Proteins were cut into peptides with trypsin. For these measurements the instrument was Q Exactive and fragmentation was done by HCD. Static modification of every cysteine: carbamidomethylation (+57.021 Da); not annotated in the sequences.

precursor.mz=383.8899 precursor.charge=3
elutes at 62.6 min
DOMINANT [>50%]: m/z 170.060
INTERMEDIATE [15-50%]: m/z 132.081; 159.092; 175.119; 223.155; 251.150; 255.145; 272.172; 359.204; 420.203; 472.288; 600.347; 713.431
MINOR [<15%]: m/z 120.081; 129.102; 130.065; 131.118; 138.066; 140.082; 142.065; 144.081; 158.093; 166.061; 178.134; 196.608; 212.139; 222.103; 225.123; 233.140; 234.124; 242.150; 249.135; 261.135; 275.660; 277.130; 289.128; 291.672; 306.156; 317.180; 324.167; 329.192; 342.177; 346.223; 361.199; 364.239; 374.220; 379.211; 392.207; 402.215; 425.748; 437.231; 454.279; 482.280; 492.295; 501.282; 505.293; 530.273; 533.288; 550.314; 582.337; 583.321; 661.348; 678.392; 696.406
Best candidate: WLHLQLSPR
Posterior probability: 0.99
Close rivals: nothing close
PTMs: none | Formula: C54H84N16O12 | Precursor mass error: +2.1 ppm | Backbone bonds with an ion: 7 of 8 | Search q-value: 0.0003 | Precursor neutral mass: 1148.648 Da | Residues whose order the peaks leave open: W1-L2
Identified fragments: {"158.093": "y1-NH3", "159.092": "Imm-W", "175.119": "y1", "223.155": "internal LH-CO", "242.150": "internal LQ", "251.150": "internal LH", "255.145": "y2-NH3", "272.172": "y2", "275.660": "b4 2+", "291.672": "y5-H2O 2+", "342.177": "y3-NH3", "359.204": "y3", "379.211": "internal HLQ", "425.748": "y7 2+", "437.231": "b3", "454.279": "y4-H2O", "472.288": "y4", "492.295": "internal LHLQ", "550.314": "b4", "582.337": "y5-H2O", "583.321": "y5-NH3", "600.347": "y5", "661.348": "b5-NH3", "696.406": "y6-NH3", "713.431": "y6"}